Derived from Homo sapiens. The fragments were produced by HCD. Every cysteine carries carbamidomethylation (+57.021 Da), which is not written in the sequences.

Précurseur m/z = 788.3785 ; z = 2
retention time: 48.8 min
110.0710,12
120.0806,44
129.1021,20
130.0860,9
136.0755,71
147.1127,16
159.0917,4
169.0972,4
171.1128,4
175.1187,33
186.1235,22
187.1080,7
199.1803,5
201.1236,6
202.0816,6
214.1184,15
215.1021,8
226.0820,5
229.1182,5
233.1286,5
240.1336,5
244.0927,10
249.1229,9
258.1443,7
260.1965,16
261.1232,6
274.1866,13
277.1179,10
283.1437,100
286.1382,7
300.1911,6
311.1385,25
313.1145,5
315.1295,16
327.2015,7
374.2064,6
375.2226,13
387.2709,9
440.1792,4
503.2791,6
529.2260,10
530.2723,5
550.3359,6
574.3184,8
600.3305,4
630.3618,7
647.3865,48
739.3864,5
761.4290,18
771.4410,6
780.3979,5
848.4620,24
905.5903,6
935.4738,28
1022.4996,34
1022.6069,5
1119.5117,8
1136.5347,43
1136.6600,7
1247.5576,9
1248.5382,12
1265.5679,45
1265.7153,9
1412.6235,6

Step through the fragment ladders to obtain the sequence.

The precursor m/z of 788.3785 at charge 2+ translates to a neutral mass of 1574.742 Da.

y series, read from the C-terminus, starting from water plus a proton (19.018):
y1 175.1187: +156.1009 = R
y2 274.1866: +99.0679 = V
y3 387.2709: +113.0843 = L/I
y4 550.3359: +163.0650 = Y
y5 647.3865: +97.0506 = P
y6 761.4290: +114.0425 = N
y7 848.4620: +87.0330 = S
Final y -> MH+: 727.29 = a gap (residues unknown)

Here is the b series, read from the N-terminus and starting from a proton (1.007):
b2 311.1385: +310.1312 = a gap consistent with F + Y
b3 440.1792: +129.0407 = E

From b 440.1792, y 848.4620 and the neutral mass: 288.12 = a gap consistent with C(+57.02) + K

Putting the steps together: {310.1312}E{288.12}SNPYLVR. This is not a full sequence. Mass does not tell L from I, so L stands for either.

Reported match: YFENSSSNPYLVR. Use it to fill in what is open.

YF weighs 310.132, for the gap of 310.1312.
NSS weighs 288.107, for the gap of 288.12.
The whole peptide comes to 1574.737 Da, against 1574.742 measured.

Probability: 0.99
Marked peaks: a2 (283.1437), immonium Y (136.0755), y5 (647.3865), immonium F (120.0806), y1 (175.1187), b2 (311.1385), y7 (848.4620), y6 (761.4290), y2 (274.1866), internal-FE (277.1179), internal-EN (244.0927), internal-FE-CO (249.1229), y3 (387.2709), y5-NH3 (630.3618), internal-NS (202.0816), internal-PY (261.1232), y4 (550.3359), internal-PYL (374.2064), internal-PY-CO (233.1286), internal-EN-H2O (226.0820), b3 (440.1792)